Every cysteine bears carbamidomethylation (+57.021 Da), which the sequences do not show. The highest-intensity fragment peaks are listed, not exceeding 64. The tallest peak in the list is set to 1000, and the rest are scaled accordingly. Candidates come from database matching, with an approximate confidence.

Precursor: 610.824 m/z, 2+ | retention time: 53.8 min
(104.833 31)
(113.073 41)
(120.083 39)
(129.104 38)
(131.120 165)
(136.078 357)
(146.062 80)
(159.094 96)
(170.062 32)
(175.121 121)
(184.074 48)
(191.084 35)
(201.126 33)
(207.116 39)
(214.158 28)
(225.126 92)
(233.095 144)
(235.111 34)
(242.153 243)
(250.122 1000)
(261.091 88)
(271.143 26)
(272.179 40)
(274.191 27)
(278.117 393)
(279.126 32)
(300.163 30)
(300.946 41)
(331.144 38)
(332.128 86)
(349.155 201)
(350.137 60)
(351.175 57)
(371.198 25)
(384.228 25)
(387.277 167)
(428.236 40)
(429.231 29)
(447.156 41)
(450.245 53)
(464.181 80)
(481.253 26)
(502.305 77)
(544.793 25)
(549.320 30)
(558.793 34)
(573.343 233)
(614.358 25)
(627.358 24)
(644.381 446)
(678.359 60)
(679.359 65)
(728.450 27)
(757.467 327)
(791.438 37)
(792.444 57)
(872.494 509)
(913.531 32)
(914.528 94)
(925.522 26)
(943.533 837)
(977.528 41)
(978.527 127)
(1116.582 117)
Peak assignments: {"175.121": "y1 +R", "274.191": "y2 +V", "387.277": "y3 +L", "502.305": "y4 +D", "573.343": "y5 +A", "644.381": "y6 +A", "757.467": "y7 +L", "872.494": "y8 +D", "943.533": "y9 +A", "278.117": "b2 +NY", "349.155": "b3 +A", "464.181": "b4 +D", "627.358": "y6-17", "428.236": "y8-17^2+", "925.522": "y9-18", "544.793": "y10-18^2+", "261.091": "b2-17", "331.144": "b3-18", "332.128": "b3-17", "447.156": "b4-17", "250.122": "a2", "207.116": "int(YA-28)", "235.111": "int(YA)", "350.137": "int(YAD)", "371.198": "int(ADLA)", "136.078": "imm. Y"}
Sequences that fit: {"NYADLAADLVR": "99%"}
PTMs: none; Matched intensity: 70%; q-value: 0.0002; Source protein: Uncharacterized methyltransferase RAK27_14270 (RAK27_14270, A0AAW9KCI7); Organism: Carnobacterium maltaromaticum; Residues the ladder does not order: N1-Y2
Another precursor seems to contribute: LQWIEVVM[Oxidation]GK, 2+, precursor 609.84. Ions: b2 242.153, y3 351.175, y4 450.245, y6 678.359, y7 791.438, y8 977.528

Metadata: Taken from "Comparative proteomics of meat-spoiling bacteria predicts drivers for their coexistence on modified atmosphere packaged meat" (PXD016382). The sample: material: bacterial cells; medium: meat simulation medium; time: exponential growth phase. Protease: trypsin. Instrument: Q Exactive HF-X (fragmentation by HCD).